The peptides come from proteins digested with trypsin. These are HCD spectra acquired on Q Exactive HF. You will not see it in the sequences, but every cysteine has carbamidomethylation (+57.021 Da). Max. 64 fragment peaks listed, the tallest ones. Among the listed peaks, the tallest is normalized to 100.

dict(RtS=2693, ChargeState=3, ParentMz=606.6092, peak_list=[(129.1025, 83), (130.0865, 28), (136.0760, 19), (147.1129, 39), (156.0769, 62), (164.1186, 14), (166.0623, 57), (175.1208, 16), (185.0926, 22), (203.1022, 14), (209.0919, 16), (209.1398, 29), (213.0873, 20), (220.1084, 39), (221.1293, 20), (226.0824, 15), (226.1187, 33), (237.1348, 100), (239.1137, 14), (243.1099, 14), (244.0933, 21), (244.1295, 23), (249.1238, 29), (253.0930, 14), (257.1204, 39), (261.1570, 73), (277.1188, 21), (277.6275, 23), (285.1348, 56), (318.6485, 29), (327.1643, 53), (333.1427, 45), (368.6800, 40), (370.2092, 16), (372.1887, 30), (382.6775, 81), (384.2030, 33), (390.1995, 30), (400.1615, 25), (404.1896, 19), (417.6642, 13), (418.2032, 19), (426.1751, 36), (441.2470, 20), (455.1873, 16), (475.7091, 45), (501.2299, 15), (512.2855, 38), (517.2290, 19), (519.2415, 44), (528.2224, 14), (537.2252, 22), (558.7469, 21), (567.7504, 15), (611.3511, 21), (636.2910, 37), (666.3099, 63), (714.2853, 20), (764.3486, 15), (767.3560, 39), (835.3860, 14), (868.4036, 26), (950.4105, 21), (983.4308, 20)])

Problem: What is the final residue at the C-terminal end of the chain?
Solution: Lysine [K].

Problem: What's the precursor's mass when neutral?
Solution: The m/z less the proton mass (1.00728), all multiplied by 3, is 1816.806 Da.

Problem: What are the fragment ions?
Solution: y1 +K at 147.1129 | y2 +N at 261.1570 | y3 +E at 390.1995 | y4 +E at 519.2415 | y5 +F at 666.3099 | y6 +T at 767.3560 | y7 +T at 868.4036 | y8 +D at 983.4308 | b2 +VH at 237.1348 | b3 +F at 384.2030 | b5 +HD at 636.2910 | b5^2 at 318.6485 | b6 +Q at 764.3486 | b6^2 at 382.6775 | b7 +A at 835.3860 | b8 +D at 950.4105 | b8^2 at 475.7091 | y1-H2O at 129.1025 | y1-NH3 at 130.0865 | y2-NH3 at 244.1295 | y3-H2O at 372.1887 | y4-H2O at 501.2299 | b9-H2O^2 at 517.2290 | b10-H2O^2 at 567.7504 | a2 at 209.1398 | int(TT-H2O) at 185.0926 | int(TT) at 203.1022 | int(TF-CO) at 221.1293 | int(DQ) at 244.0933 | int(TF) at 249.1238 | int(HD) at 253.0930 | int(FE) at 277.1188 | int(HF) at 285.1348 | int(FHD) at 400.1615 | int(FHDQ) at 528.2224

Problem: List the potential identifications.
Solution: VHFHDQADTTFEENK 99%

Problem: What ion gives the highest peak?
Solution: m/z 237.1348 represents b2, namely the first 2 residues (VH), charge 1+.

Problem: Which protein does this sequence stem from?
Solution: Protein Scribble homolog let-413 (let-413, O61967, Caenorhabditis elegans), residues 447 to 461.